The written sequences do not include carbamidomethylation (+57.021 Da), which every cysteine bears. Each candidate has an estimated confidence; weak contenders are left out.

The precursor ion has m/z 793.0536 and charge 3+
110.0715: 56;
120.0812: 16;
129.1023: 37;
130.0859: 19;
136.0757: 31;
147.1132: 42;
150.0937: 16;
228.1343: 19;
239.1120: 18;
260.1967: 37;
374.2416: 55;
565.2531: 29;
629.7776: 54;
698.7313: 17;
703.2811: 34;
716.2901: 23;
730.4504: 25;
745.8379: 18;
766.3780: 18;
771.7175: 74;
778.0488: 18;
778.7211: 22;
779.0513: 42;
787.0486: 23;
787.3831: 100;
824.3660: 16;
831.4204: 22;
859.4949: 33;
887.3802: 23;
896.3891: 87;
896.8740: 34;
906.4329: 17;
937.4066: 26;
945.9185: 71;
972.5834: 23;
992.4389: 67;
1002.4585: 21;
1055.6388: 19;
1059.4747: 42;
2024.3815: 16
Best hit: (+43.01)-TREGNDLYHEM(+15.99)IESGVINLK, 0.50; another sequence or form, 0.50
Marked peaks: 110.0715 is Imm-H, 129.1023 is y1-H2O, 130.0859 is y1-NH3, 136.0757 is Imm-Y, 147.1132 is y1, 228.1343 is int(IN), 260.1967 is y2, 374.2416 is y3, 565.2531 is b9^2, 629.7776 is b10^2, 703.2811 is b11^2, 716.2901 is b6, 730.4504 is y7, 766.3780 is y13-NH3^2, 771.7175 is parent-CH4SO^3, 787.0486 is parent-H2O^3, 787.3831 is parent-NH3^3, 824.3660 is b13^2, 831.4204 is y14^2, 859.4949 is y8, 887.3802 is b15-H2O^2, 896.3891 is b15^2, 937.4066 is b16-NH3^2, 945.9185 is b16^2, 972.5834 is y9, 992.4389 is b8, 1002.4585 is b17^2, 1059.4747 is b18^2

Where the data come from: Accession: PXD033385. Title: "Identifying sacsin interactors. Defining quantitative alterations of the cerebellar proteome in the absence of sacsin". The study's record names Homo sapiens and Mus musculus. Sample details: strain: C57BL/6; material: cerebellum; genotype: Sacs knockout; extract: whole tissue lysate (8 M urea); method: Orbitrap Exploris 480. The protease here was trypsin. The spectra were recorded with HCD fragmentation.